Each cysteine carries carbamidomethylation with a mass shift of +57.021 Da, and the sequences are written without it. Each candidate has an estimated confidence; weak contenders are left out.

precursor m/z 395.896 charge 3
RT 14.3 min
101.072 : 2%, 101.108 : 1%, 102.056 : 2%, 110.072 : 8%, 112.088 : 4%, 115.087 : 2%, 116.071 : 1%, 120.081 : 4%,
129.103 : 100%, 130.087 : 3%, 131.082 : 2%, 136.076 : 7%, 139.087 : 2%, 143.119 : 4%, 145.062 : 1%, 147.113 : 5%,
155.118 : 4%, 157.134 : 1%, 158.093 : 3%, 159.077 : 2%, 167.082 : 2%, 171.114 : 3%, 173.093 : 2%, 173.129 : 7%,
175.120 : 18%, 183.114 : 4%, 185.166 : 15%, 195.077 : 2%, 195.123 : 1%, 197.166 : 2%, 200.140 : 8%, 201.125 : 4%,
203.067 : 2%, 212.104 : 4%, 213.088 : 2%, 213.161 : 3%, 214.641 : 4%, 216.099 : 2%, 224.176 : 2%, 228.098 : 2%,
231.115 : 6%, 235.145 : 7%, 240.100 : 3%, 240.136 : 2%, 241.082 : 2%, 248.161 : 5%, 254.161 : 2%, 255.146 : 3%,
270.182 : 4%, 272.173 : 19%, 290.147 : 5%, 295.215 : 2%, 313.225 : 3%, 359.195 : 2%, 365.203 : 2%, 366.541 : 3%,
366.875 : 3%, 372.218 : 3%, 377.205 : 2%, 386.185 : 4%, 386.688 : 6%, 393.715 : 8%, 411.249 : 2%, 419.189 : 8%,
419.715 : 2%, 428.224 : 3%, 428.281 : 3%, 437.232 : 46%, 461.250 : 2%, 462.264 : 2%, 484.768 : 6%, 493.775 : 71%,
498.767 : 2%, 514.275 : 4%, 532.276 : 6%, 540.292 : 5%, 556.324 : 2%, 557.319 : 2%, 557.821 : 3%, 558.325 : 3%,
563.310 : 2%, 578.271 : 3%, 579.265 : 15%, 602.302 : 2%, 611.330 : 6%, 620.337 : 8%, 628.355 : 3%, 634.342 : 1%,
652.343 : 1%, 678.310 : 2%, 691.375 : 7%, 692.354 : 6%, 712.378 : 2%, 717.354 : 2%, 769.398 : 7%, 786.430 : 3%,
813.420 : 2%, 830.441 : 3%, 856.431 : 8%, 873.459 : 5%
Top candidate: AKLSGTAERPR [99%]
Modifications: none; Calculated mass: 1184.6626 Da; Matched intensity: 47%; Cleavages seen: 10 of 10; Protein: Large ribosomal subunit protein uL18 (rplR, F5HRK0); Species: Bacillus amyloliquefaciens; Observed mass: 1184.666 Da; Order not fixed by the main ion series: none
Ions assigned: 175.120 y1, 272.173 y2, 214.641 y3++, 557.319 y4, 628.355 y5, 365.203 y6++, 786.430 y7, 393.715 y7++, 873.459 y8, 437.232 y8++, 493.775 y9++, 557.821 y10++, 372.218 y10+++, 200.140 b2, 313.225 b3, 558.325 b6, 158.093 y1-NH3, 254.161 y2-H2O, 255.146 y2-NH3, 411.249 y3-NH3, 540.292 y4-NH3, 611.330 y5-NH3, 712.378 y6-NH3, 769.398 y7-NH3, 856.431 y8-NH3, 428.224 y8-H2O++, 484.768 y9-H2O++, 183.114 b2-NH3, 295.215 b3-H2O, 131.082 internal GT-CO, 145.062 internal SG, 159.077 internal GT, 173.093 internal TA, 173.129 internal LS-CO, 201.125 internal LS, 359.195 internal LSGT, 101.108 imm. K, 102.056 imm. E, 112.088 imm. R-NH3

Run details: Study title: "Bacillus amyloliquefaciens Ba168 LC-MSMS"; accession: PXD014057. The sample is from Bacillus amyloliquefaciens. Shotgun proteomic profiling of the secreted proteins of the biocontrol strain Bacillus amyloliquefaciens Ba168 to identify antimicrobial proteins active against apple blue mold (Penicillium expansum). A single culture supernatant protein sample was analysed; no comparative groups. Digestion: trypsin. MS/MS acquired on Q Exactive.